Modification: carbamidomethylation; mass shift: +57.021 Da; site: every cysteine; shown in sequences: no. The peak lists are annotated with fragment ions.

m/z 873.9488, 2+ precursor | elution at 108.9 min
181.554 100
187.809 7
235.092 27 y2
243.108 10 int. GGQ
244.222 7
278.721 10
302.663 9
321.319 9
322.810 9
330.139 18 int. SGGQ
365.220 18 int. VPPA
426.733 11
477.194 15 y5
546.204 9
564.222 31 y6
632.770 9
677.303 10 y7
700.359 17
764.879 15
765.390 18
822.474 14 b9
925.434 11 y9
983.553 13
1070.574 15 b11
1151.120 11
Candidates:
* TVPPAVTGVTFLSGGQSE - 90%
Molecular formula: C77H123N19O27 | Precursor mass error: -0.3 ppm | Cleavages seen: 5 of 17 | Protein's organism: Mus musculus | Order taken from the database: T1-V9, T10-F11, G14-Q16, S17-E18

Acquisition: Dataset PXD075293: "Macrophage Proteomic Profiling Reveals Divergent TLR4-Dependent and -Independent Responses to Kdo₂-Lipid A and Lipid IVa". The biological source of the sample is Mus musculus. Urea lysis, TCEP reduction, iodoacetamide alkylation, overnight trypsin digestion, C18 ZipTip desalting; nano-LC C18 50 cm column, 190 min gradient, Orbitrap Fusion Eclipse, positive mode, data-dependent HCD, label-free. Sample details: strain: immortalized bone-marrow-derived macrophages (iBMDM); material: cells; genotype: AOAH knockout; treatment: Pam3CSK4 priming then transfected Kdo2-lipid A (double stimulation); time: 6 h priming then 24 h transfection. Peptides were generated by digestion with trypsin. Acquired with HCD fragmentation.